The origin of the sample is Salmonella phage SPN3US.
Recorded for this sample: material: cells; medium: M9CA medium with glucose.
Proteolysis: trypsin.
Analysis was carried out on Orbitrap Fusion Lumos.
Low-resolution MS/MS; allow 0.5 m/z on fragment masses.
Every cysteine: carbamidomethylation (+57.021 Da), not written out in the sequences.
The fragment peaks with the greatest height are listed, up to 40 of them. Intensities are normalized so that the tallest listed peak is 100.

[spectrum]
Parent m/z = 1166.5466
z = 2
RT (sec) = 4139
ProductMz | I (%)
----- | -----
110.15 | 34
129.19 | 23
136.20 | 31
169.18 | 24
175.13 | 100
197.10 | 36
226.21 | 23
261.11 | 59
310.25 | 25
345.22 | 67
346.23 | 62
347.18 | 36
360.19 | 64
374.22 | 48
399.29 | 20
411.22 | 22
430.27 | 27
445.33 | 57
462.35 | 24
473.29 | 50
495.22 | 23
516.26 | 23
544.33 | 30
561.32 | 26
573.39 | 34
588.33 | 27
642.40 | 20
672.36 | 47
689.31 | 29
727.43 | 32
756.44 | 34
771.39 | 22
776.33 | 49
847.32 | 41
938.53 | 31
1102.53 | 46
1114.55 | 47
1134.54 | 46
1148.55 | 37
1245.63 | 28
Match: VPYIAQVM[Oxidation]NDAPAVASTDYM[Dioxidation]K
Confidence: 90%
Next best: none
Chemical formula: C101H158N24O35S2
Matched intensity: 42%
Measured neutral mass: 2331.079 Da
Order taken from the database: V1-P2, I4-A5, M8-A11, P12-V14, D18-Y19, M20-K21
Explained peaks:
y(1)-H2O	129.19
immonium Y	136.20
a(2)	169.18
b(2)	197.10
y(2)	310.25
b(3)	360.19
a(4)	445.33
b(4) or y(3)	473.29
a(5)	516.26
b(5)	544.33
y(4)	588.33
b(6)	672.36
y(5)	689.31
b(7)	771.39
y(6)	776.33
y(7)	847.32
y(10)	1114.55